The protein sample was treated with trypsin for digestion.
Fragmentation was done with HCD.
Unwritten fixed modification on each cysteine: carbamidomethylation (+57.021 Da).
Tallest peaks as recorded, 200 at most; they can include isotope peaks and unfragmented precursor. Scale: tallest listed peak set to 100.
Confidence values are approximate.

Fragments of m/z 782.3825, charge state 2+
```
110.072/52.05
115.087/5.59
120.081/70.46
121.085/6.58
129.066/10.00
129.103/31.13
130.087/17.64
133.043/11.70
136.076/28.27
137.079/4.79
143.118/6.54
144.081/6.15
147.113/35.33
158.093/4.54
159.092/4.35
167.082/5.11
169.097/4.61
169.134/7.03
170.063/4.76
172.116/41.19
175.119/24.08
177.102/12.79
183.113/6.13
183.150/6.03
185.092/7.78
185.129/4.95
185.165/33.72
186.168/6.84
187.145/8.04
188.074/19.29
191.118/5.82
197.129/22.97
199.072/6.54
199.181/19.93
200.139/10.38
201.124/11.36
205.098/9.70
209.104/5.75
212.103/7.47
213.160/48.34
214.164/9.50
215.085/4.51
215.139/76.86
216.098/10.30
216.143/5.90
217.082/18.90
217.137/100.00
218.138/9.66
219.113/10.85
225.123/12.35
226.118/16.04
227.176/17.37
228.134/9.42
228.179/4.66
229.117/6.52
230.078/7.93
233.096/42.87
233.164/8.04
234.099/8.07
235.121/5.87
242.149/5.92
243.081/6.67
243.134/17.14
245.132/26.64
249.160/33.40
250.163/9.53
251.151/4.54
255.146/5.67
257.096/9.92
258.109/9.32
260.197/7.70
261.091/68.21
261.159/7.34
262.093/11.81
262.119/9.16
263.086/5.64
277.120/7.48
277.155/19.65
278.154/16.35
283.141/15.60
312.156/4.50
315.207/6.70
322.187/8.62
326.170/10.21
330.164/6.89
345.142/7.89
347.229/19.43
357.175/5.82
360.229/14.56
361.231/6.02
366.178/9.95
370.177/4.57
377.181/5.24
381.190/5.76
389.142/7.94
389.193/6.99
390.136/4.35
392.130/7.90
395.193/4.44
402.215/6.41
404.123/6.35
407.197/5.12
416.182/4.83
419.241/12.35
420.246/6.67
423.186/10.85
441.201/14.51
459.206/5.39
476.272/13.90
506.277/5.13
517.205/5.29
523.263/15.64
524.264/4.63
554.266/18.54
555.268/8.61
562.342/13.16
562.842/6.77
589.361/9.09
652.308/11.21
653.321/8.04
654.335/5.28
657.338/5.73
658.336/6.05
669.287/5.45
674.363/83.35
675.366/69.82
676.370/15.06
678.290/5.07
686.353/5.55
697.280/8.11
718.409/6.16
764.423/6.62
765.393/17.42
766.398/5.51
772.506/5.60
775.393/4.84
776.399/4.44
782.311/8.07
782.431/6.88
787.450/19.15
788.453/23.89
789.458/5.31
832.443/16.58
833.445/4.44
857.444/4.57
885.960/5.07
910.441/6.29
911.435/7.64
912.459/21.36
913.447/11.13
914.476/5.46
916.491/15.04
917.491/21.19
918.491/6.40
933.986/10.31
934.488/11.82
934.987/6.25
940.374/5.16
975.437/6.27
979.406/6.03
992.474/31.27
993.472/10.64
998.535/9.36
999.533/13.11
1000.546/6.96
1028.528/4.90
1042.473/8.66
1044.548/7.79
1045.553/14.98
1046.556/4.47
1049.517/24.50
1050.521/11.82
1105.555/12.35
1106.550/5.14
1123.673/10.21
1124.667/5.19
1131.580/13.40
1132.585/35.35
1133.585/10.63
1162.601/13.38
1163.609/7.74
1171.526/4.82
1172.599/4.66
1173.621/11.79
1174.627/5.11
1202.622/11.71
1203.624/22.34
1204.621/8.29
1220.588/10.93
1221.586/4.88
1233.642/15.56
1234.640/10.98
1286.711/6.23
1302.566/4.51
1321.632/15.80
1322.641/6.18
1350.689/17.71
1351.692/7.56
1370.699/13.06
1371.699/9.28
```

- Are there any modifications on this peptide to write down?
  Nope.

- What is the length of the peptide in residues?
  It contains 13 residues.

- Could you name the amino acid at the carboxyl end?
  K = lysine.

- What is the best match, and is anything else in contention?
  EITDLCNELESLK
Estimated confidence: 99%
Next best: none

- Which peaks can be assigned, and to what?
  - 129.103: y1-H2O
- 130.087: y1-NH3
- 133.043: imm(C(cam))
- 147.113: y1
- 215.139: a2
- 216.143: a2 13C
- 225.123: b2-H2O
- 243.134: b2
- 260.197: y2
- 326.170: b3-H2O
- 347.229: y3
- 441.201: b4-H2O
- 459.206: b4
- 476.272: y4
- 589.361: y5
- 652.308: y11-H2O 2+
- 832.443: y7
- 833.445: y7 13C
- 975.437: y8-NH3
- 992.474: y8
- 993.472: y8 13C
- 1105.555: y9
- 1106.550: y9 13C
- 1220.588: y10
- 1221.586: y10 13C
- 1321.632: y11
- 1322.641: y11 13C
Looks chimeric with: VLFASQEIPASPFR (2+, m/z 781.42): y1 175.119, b2 213.160, y2 322.187, b3 360.229, y3 419.241, y4 506.277, y6 674.363, y7 787.450, y8 916.491, y9 1044.548, y10 1131.580, y11 1202.622